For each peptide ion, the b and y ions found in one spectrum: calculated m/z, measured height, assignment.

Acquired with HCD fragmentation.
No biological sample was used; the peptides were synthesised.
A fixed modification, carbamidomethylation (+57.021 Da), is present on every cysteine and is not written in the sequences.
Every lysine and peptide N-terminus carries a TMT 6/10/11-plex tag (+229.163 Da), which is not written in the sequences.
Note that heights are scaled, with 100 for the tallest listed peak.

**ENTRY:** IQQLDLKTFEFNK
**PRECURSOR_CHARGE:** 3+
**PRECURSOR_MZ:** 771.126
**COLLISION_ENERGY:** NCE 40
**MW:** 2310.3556
# m/z Abundance Ion
1599.915 3.0 y9
1484.888 3.0 y8
1371.804 6.0 y7
1297.824 5.0 b7
1014.546 46.0 y6
985.062 18.0 y12²⁺
968.551 11.0 b12²⁺
940.567 19.0 b6
921.032 6.0 y11²⁺
913.498 29.0 y5
911.529 5.0 b11²⁺
857.003 8.0 y10²⁺
837.995 21.0 b10²⁺
827.482 100.0 b5
800.461 10.0 y9²⁺
773.474 8.0 b9²⁺
766.430 30.0 y4
742.948 55.0 y8²⁺
712.456 20.0 b4
699.940 9.0 b8²⁺
686.405 12.0 y7²⁺
649.416 25.0 b7²⁺
637.387 46.0 y3
599.371 49.0 b3
490.319 31.0 y2
471.313 55.0 b2
376.276 42.0 y1
343.254 73.0 b1

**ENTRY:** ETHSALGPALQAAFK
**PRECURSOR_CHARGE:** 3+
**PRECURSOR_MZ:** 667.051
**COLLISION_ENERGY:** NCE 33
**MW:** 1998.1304
# m/z Abundance Ion
1206.668 5.0 b10
1131.672 5.0 y9
1093.584 7.0 b9
1074.651 5.0 y8
977.598 5.0 y7
925.494 29.0 b7
906.561 15.0 y6
868.473 27.0 b6
793.477 36.0 y5
755.389 25.0 b5
703.385 11.0 b12²⁺
684.351 11.0 b4
667.867 20.0 b11²⁺
665.418 74.0 y4
603.838 21.0 b10²⁺
597.319 10.0 b3
594.381 62.0 y3
547.296 100.0 b9²⁺
537.829 5.0 y8²⁺
523.344 49.0 y2
511.777 32.0 b8²⁺
463.251 67.0 b7²⁺
460.260 4.0 b2
434.740 22.0 b6²⁺
378.198 42.0 b5²⁺
376.276 31.0 y1
359.213 2.0 b1
342.679 32.0 b4²⁺
299.163 8.0 b3²⁺

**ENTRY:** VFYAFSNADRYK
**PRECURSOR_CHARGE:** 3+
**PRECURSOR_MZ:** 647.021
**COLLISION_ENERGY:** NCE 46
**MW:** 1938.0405
# m/z Abundance Ion
1610.816 7.0 y11
1463.748 9.0 y10
1300.685 19.0 y9
1244.615 5.0 b9
1229.648 15.0 y8
1082.579 17.0 y7
1058.551 4.0 b7
995.547 5.0 y6
944.508 7.0 b6
881.504 5.0 y5
857.476 18.0 b5
805.912 5.0 y11²⁺
732.378 7.0 y10²⁺
710.407 74.0 b4
695.440 20.0 y3
639.370 72.0 b3
539.339 50.0 y2
476.307 87.0 b2
376.276 100.0 y1
348.224 21.0 y3²⁺
329.239 90.0 b1

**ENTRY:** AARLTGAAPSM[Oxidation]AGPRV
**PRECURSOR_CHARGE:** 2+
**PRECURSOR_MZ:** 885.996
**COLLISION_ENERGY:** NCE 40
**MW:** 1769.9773
# m/z Abundance Ion
1125.658 25.0 b10
1038.626 8.3 b9
941.573 66.7 b8
870.536 41.7 b7
749.406 41.7 b14²⁺
641.430 8.3 b4
636.850 8.3 b11²⁺
563.333 50.0 b10²⁺
528.346 83.3 b3
519.817 25.0 b9²⁺
499.299 83.3 y5
471.290 25.0 b8²⁺
428.262 41.7 y4
372.244 58.3 b2
371.240 41.7 y3
301.207 100.0 b1

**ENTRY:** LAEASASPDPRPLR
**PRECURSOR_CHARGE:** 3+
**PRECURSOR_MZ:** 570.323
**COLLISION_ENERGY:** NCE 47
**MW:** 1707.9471
# m/z Abundance Ion
859.472 2.0 b7
772.440 3.0 b6
701.403 11.0 b5
638.410 5.0 y5
614.371 13.0 b4
543.334 27.0 b3
414.291 17.0 b2
385.256 53.0 y3
343.254 20.0 b1
319.708 100.0 y5²⁺
288.203 3.0 y2
271.182 9.0 y4²⁺
193.132 1.0 y3²⁺
175.119 35.0 y1

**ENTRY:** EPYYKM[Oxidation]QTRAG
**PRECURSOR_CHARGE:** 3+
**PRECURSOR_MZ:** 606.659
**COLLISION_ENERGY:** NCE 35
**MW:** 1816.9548
# m/z Abundance Ion
782.392 2.9 b4
730.382 32.3 y10²⁺
707.876 5.9 b7²⁺
643.846 11.8 b6²⁺
619.329 17.7 b3
600.324 5.9 y8²⁺
570.329 58.8 b5²⁺
532.284 8.8 y5
456.266 5.9 b2
404.225 5.9 y4
359.213 100.0 b1
303.178 5.9 y3
147.076 5.9 y2